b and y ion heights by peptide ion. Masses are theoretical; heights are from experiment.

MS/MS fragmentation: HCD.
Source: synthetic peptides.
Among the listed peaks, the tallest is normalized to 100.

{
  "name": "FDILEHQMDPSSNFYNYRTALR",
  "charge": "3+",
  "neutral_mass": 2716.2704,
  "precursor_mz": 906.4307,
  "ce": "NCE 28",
  "masses": [794.897,1050.489,981.960,1129.498,1129.502,376.187,1115.011,755.372,917.931,883.431,1171.553,263.103,1014.471,852.410,175.119,489.271],
  "heights": [100,30,21,15,15,14,13,12,12,10,8,7,7,6,6,5],
  "ion": ["y13^2+","y17^2+","y16^2+","b9","b18^2+","b3","y18^2+","b6","y15^2+","b7","y19^2+","b2","b8","y14^2+","y1","b4"]
}

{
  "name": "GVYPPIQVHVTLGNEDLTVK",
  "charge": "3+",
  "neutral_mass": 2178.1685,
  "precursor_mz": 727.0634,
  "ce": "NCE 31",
  "masses": [930.515,881.989,875.447,1089.579,988.531,575.340,320.160,460.313,347.229,157.097,1090.604,1325.706,147.113,246.181,1188.647,1012.047,818.425,776.920,663.357,833.462,704.383,1424.774,417.213,712.891,854.477,594.827,494.769,545.293,1552.833,1762.970,288.174,409.716,1665.917],
  "heights": [100,48,26,23,12,12,12,12,11,11,11,9,9,9,8,6,5,4,4,4,3,2,2,2,1,1,1,1,1,1,1,1,1],
  "ion": ["y17^2+","y16^2+","y8","y10","y9","y5","b3","y4","y3","b2","b10","y12","y1","y2","y11","y18^2+","y7","y14^2+","y12^2+","y15^2+","y6","y13","b4","y13^2+","b8","y11^2+","y9^2+","y10^2+","y14","y16","y5^2+","y7^2+","y15"]
}

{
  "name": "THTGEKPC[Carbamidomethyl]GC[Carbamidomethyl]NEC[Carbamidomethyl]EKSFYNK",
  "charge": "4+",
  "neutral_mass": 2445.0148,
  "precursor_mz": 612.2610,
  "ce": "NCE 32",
  "masses": [239.114,736.643,896.858,658.320,261.156,147.113,702.961,340.162,598.241,786.414,424.219,768.316,848.332,686.274,571.287,526.226,830.811,538.247,621.753,915.457,1075.488,767.310,960.906,640.939,393.711,564.732,766.290,674.942,625.919,938.375,456.206,484.716,729.296,894.859,1053.938,602.769,131.081,659.790,397.183,457.852],
  "heights": [100,58,31,23,17,16,14,12,12,9,9,8,8,7,7,6,6,5,5,5,4,4,4,4,3,3,3,2,2,2,1,1,1,1,1,1,1,1,1,1],
  "ion": ["b2","y18^3+","y14^2+","y5","y2","y1","y17^3+","b3","y14^3+","y6","y3","y12^2+","y13^2+","b12^2+","y4","b5","b14^2+","y8^2+","b11^2+","y7","y8","b19^3+","y15^2+","y15^3+","y6^2+","b10^2+","b13^2+","b17^3+","b16^3+","b16^2+","b8^2+","b9^2+","b18^3+","b15^2+","y17^2+","y9^2+","y2^2+","y10^2+","b4","b12^3+"]
}

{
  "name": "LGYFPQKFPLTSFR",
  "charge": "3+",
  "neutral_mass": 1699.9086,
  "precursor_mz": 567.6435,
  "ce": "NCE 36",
  "masses": [720.404,867.472,510.267,995.567,623.351,610.843,334.176,1220.679,175.119,409.219,1123.626,171.113,360.706,684.377,794.420,322.187,981.519,834.451,434.240],
  "heights": [100,39,29,27,16,14,14,11,10,8,7,6,5,4,3,3,1,1,1],
  "ion": ["y6","y7","y4","y8","y5","y10^2+","b3","y10","y1","y3","y9","b2","y6^2+","y11^2+","y13^2+","y2","b8","b7","y7^2+"]
}

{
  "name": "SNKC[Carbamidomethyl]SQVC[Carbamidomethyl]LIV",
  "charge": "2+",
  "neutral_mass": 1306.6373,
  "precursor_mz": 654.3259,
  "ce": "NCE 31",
  "masses": [1077.482,231.170,804.367,964.398,482.702,539.244,705.298,490.208,402.687,330.177,202.082,577.240,118.086,504.285,353.153,1190.566,1106.570,595.786,344.254],
  "heights": [100,88,62,60,53,35,30,25,21,17,17,10,10,9,8,5,5,4,3],
  "ion": ["b9","y2","b7","b8","b8^2+","b9^2+","b6","b4","b7^2+","b3","b2","b5","y1","y4","b6^2+","b10","y9","b10^2+","y3"]
}

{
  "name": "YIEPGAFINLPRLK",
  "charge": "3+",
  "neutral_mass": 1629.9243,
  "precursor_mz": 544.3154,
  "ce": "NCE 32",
  "masses": [613.374,740.478,513.351,277.155,853.562,1000.630,626.435,564.848,677.896,1128.689,500.819,406.197,427.285,536.337,778.377,1071.667,631.309,416.298,147.113,1225.742,370.742,260.197,734.438,257.179,503.250,1005.504,313.721,891.461,560.271],
  "heights": [100,69,63,42,34,22,19,16,11,11,11,7,6,5,5,5,3,3,3,2,2,2,1,1,1,1,1,1,1],
  "ion": ["y11^2+","y6","y4","b2","y7","y8","y5","y10^2+","y12^2+","y10","y8^2+","b3","y7^2+","y9^2+","b7","y9","b6","y3","y1","y11","y6^2+","y2","y13^2+","y4^2+","b4","b9","y5^2+","b8","b5"]
}

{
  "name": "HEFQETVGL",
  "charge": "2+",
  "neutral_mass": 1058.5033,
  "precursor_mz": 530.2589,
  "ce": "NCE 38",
  "masses": [132.102,189.123,267.109,542.236,671.278,414.177,772.326],
  "heights": [100,82,77,52,48,47,21],
  "ion": ["y1","y2","b2","b4","b5","b3","b6"]
}